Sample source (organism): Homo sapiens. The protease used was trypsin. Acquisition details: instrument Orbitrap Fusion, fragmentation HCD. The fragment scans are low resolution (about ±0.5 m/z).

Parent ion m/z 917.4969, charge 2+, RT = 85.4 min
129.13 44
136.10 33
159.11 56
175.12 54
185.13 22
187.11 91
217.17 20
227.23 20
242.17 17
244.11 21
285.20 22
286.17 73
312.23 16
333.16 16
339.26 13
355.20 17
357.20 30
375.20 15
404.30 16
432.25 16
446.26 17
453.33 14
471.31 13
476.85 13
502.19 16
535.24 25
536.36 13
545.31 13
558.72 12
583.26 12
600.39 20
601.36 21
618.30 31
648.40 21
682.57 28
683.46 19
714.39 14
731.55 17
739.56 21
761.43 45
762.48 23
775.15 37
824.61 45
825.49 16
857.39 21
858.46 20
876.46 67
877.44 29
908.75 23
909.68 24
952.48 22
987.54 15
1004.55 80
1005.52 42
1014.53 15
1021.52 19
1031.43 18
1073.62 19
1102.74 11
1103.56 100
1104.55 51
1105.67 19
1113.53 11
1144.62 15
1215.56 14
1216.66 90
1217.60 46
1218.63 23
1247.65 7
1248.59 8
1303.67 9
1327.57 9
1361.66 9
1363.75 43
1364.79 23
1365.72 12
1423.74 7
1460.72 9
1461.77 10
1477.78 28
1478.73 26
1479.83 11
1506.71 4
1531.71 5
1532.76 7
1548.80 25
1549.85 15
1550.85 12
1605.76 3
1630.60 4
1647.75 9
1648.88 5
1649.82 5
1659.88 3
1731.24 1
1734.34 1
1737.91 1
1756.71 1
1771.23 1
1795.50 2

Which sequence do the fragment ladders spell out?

Precursor record: m/z 917.4969 | charge 2+ | neutral mass 1832.979 Da.

y ions: C-terminus first, starting mass water plus a proton (19.018):
y1 175.12: +156.10 = R
y3 404.30: +229.18 = tentatively D + N, or K/Q + T, order unknown
y4 535.24: +130.94 = M
y5 648.40: +113.16 = L/I
y6 761.43: +113.03 = L/I
y7 876.46: +115.03 = D
y8 1004.55: +128.09 = K/Q
y9 1103.56: +99.01 = V
y10 1216.66: +113.10 = L/I
y11 1363.75: +147.09 = F
y12 1477.78: +114.03 = N
y13 1548.80: +71.02 = A
y14 1647.75: +98.95 = V
Last y ion to MH+: 186.24 = tentatively W, or A + D, or E + G, or S + V, order unknown

From a start of one proton (1.007), the b ions read from the N-terminal end:
b? 187.11: +186.10 = tentatively W, or A + D, or E + G, or S + V, order unknown
b? 286.17: +99.06 = V
b? 357.20: +71.03 = A
b? 471.31: +114.11 = N
b? 618.30: +146.99 = F
b? 731.55: +113.25 = L/I
b? 1073.62: +342.07 = tentatively R + W, order unknown
b? 1659.88: +586.26 = a gap, not read here
Between the last b ion and the whole peptide (MH+ - H2O): 156.10 = R

These steps get as far as <gap 186.10>VANFLV(K/Q)DLLM<gap 229.18>R, leaving the gaps open. Each L may be isoleucine.

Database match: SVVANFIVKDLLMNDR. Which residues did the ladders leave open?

SV weighs 186.100, for the gap of 186.10.
ND weighs 229.070, for the gap of 229.18.
Peptide mass: 1832.982 Da (calculated).

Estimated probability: 99%
Annotated peaks:
- 175.12: y(1)
- 404.30: y(3)
- 535.24: y(4)
- 648.40: y(5)
- 761.43: y(6)
- 876.46: y(7)
- 1004.55: y(8)
- 1103.56: y(9)
- 1216.66: y(10)
- 1363.75: y(11)
- 682.57: y(11)^2+
- 1477.78: y(12)
- 739.56: y(12)^2+
- 1548.80: y(13)
- 775.15: y(13)^2+
- 1647.75: y(14)
- 824.61: y(14)^2+
- 187.11: b(2)
- 286.17: b(3)
- 357.20: b(4)
- 471.31: b(5)
- 618.30: b(6)
- 731.55: b(7)
- 1073.62: b(10)
- 1659.88: b(15)
- 1460.72: y(12)-NH3
- 1531.71: y(13)-NH3
- 339.26: b(4)-H2O
- 453.33: b(5)-H2O
- 600.39: b(6)-H2O
- 601.36: b(6)-NH3
- 714.39: b(7)-NH3
- 159.11: a(2)
- 908.75: prec-H2O^2+
- 762.48: y(6) isotope
- 877.44: y(7) isotope
- 1005.52: y(8) isotope
- 1104.55: y(9) isotope
- 1217.60: y(10) isotope
- 1364.79: y(11) isotope
- 1461.77: y(12)-NH3 isotope
- 1478.73: y(12) isotope
- 1549.85: y(13) isotope
- 1648.88: y(14) isotope